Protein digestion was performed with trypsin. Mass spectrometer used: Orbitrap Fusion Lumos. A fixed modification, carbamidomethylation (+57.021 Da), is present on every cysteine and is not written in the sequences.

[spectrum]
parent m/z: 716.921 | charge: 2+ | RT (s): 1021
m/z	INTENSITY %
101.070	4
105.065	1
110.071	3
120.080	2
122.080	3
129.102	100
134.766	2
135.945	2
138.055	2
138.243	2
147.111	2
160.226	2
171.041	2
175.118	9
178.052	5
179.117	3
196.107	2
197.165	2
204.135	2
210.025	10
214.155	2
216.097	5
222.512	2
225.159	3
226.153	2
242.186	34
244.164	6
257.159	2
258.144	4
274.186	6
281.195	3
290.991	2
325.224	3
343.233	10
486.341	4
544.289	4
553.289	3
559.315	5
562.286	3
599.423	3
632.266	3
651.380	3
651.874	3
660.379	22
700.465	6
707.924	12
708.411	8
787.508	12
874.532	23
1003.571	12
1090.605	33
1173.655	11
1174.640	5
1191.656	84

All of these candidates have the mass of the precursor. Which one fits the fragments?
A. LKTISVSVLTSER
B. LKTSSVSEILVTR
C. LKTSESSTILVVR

C. Matched b and y ion counts: 6 for A, 7 for B and 14 for C.

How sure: confident
Annotation: 1191.656 y11; 242.186 b2; 1090.605 y10; 874.532 y8; 660.379 y12++; 787.508 y7; 1003.571 y9; 707.924 precursor-H2O++; 1173.655 y11-H2O; 343.233 b3; 175.118 y1; 708.411 precursor-NH3++; 274.186 y2; 700.465 y6; 559.315 b5; 1174.640 y11-NH3; 486.341 y4; 225.159 b2-NH3; 651.874 y12-NH3++; 651.380 y12-H2O++; 599.423 y5; 325.224 b3-H2O; 257.159 y2-NH3